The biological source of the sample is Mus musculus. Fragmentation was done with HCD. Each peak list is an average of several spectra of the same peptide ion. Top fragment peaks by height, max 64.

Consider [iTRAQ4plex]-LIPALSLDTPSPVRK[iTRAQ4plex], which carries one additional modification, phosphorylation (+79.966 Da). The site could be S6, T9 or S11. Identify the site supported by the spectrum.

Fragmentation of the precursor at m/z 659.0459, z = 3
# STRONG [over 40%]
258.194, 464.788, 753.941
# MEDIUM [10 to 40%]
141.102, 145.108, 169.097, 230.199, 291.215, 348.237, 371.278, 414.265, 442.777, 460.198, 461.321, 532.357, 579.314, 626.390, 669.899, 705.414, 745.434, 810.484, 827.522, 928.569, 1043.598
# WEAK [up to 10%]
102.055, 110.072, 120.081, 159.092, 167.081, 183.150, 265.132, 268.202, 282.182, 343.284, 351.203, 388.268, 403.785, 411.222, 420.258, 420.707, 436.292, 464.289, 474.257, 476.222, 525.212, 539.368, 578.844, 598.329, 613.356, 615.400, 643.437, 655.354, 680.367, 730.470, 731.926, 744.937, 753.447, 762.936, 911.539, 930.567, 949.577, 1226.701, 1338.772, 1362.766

The evidence from y7(2+) at 464.788, y7 at 928.569 and y8 at 1043.598 fits S6 and not T9. y7(2+) at 464.788, y6 at 827.522 and y7 at 928.569: consistent with S6, not with S11. Assigned site S6: [iTRAQ4plex]-LIPALS[Phospho]LDTPSPVRK[iTRAQ4plex].

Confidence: near certain, 99%
Ions assigned: 141.102 int. PA-CO; 145.108 tag ion; 169.097 int. PA; 230.199 a1; 258.194 b1; 282.182 int. IPA; 291.215 y1; 343.284 a2; 371.278 b2; 414.265 y6(2+); 464.788 y7(2+); 539.368 b4; 578.844 y9(2+); 613.356 y10-H3PO4(2+); 626.390 parent-H3PO4(3+); 643.437 y4; 669.899 y11-H3PO4(2+); 705.414 y12-H3PO4(2+); 730.470 y5; 753.941 y13-H3PO4(2+); 827.522 y6; 911.539 y7-NH3; 928.569 y7; 949.577 b8-H3PO4; 1043.598 y8